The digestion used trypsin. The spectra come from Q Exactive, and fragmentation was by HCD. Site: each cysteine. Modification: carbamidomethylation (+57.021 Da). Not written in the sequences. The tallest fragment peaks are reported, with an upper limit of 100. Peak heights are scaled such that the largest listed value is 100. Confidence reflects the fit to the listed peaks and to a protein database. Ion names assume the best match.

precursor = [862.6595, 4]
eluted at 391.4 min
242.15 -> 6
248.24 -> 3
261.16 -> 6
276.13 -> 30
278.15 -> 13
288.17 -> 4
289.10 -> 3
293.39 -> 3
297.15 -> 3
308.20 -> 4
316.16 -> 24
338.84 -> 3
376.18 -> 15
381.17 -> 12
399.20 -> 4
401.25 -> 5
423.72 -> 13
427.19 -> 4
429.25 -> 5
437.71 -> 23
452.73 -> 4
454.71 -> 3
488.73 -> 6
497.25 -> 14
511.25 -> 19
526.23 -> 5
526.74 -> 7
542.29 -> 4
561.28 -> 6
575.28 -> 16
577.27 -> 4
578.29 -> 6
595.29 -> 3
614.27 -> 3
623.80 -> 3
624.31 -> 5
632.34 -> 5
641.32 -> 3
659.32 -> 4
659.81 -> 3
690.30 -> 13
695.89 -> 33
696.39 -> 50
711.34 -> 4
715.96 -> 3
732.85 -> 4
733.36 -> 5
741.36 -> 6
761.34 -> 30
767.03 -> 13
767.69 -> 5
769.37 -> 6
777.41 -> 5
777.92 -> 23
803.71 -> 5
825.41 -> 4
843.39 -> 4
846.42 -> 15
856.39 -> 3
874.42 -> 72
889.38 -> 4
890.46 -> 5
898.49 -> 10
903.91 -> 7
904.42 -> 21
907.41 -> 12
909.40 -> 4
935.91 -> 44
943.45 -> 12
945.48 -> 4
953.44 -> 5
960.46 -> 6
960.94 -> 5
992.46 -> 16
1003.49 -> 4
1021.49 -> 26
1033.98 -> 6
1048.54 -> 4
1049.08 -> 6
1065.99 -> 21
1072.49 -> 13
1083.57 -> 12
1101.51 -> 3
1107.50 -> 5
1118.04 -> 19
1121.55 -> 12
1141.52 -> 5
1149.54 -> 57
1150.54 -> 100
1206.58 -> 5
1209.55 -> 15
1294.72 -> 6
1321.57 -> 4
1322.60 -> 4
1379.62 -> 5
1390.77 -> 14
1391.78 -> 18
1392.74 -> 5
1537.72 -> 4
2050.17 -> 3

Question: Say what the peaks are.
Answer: 242.15 = int(AGI), 261.16 = int(LF), 276.13 = int(FQ), 278.15 = y2, 297.15 = int(QPA), 316.16 = int(PAF), 381.17 = b6(2+), 429.25 = int(PAFL), 437.71 = b7(2+), 511.25 = b8(2+), 561.28 = y5-17, 575.28 = b9(2+), 578.29 = y5, 623.80 = b10(2+), 659.32 = b11(2+), 690.30 = b5, 732.85 = b12(2+), 733.36 = b12(2+) M+1, 741.36 = y6, 761.34 = b6, 767.03 = y21(3+), 769.37 = y14(2+), 874.42 = b7, 903.91 = y17-64(2+), 907.41 = y16(2+), 935.91 = y17(2+), 943.45 = y8, 960.46 = y18-64(2+), 992.46 = y18(2+), 1021.49 = b8, 1065.99 = y19(2+), 1072.49 = y9, 1101.51 = y20(2+), 1121.55 = a9, 1141.52 = y21-17(2+), 1149.54 = b9, 1209.55 = y10, 1537.72 = y14

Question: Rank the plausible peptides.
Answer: {"FRCPEALFQPAFLGM[Oxidation]ESAGIHETTYNSVMK": "99%"}